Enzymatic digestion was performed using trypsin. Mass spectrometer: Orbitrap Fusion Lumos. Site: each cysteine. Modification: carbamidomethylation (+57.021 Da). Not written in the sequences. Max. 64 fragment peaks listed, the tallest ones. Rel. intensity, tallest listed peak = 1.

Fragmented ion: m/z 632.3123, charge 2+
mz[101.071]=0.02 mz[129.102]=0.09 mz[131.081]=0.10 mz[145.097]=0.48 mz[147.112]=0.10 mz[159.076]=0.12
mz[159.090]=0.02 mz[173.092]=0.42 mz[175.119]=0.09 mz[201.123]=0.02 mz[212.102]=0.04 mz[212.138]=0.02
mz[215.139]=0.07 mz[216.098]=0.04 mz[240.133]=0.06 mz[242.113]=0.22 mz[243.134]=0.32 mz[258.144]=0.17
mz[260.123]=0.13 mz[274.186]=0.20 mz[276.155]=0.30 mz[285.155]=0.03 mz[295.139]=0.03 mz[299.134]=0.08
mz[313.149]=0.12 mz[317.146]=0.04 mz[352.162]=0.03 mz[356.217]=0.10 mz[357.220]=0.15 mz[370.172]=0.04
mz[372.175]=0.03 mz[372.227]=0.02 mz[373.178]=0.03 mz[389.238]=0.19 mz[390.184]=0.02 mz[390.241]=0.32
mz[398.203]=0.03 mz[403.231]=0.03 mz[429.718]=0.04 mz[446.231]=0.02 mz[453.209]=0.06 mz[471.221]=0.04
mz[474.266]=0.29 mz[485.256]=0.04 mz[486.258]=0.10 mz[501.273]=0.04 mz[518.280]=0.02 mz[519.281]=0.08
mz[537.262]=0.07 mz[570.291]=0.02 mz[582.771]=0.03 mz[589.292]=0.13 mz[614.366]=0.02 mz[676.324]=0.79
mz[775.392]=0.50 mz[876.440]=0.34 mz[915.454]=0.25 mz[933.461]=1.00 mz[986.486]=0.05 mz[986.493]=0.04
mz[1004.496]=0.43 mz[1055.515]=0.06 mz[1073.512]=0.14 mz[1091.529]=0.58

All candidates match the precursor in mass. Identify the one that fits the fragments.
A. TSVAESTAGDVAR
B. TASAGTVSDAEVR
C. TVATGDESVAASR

Choice B (TASAGTVSDAEVR). Match counts for b and y ions: 2 for A, 13 for B and 2 for C.

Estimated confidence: 0.99
Fragment ions:
131.081: AS-CO internal
145.097: a2
159.076: AS internal
173.092: b2
175.119: y1
201.123: TV internal
216.098: SAG internal
240.133: GTV-H2O internal
242.113: b3-H2O
258.144: GTV internal
260.123: b3
274.186: y2
313.149: b4-H2O
317.146: SAGT internal
370.172: b5-H2O
403.231: y3
429.718: y8-H2O++
471.221: b6-H2O
474.266: y4
537.262: y11-H2O++
570.291: b7-H2O
589.292: y5
676.324: y6
775.392: y7
876.440: y8
915.454: y9-H2O
933.461: y9
986.493: y10-H2O
1004.496: y10
1073.512: y11-H2O
1091.529: y11